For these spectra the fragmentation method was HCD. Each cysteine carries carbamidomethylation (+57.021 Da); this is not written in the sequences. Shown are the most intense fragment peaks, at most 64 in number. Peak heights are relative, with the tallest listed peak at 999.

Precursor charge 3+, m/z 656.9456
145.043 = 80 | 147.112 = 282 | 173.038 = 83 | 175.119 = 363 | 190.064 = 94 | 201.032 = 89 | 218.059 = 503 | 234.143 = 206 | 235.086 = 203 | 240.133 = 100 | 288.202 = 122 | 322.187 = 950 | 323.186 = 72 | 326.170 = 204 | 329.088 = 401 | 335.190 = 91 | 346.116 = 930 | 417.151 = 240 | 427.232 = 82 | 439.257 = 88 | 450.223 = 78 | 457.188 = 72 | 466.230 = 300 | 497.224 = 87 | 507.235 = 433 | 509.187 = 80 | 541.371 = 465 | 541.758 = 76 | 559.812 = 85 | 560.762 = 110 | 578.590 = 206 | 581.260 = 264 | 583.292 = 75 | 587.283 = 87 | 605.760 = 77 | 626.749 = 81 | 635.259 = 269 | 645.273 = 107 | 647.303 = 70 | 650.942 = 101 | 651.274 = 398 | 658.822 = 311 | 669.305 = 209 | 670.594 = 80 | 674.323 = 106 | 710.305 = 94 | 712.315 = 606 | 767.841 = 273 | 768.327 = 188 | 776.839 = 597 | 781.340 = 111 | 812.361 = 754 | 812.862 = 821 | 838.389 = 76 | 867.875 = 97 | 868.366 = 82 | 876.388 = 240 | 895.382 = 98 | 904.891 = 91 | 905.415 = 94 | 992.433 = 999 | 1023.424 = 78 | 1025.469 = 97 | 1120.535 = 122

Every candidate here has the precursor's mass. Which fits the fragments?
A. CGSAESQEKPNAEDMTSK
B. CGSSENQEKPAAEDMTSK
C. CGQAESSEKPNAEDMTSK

Choice C, CGQAESSEKPNAEDMTSK.

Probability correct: 0.99
Peaks accounted for: 992.433: y9 | 346.116: b3 | 812.862: y15^2 isotope | 812.361: y15^2 | 712.315: y13^2 | 776.839: y14^2 | 218.059: b2 | 329.088: b3-NH3 | 651.274: precursor-NH3^3 | 466.230: y4 | 147.112: y1 | 767.841: y14-H2O^2 | 581.260: y5 | 417.151: b4 | 876.388: y16^2 | 234.143: y2 | 768.327: y14-NH3^2 | 1120.535: y10 | 781.340: y7 | 560.762: y10^2 | 650.942: precursor-H2O^3 | 895.382: y8 | 867.875: y16-NH3^2 | 190.064: a2 | 710.305: y6 | 904.891: y17^2 | 335.190: y3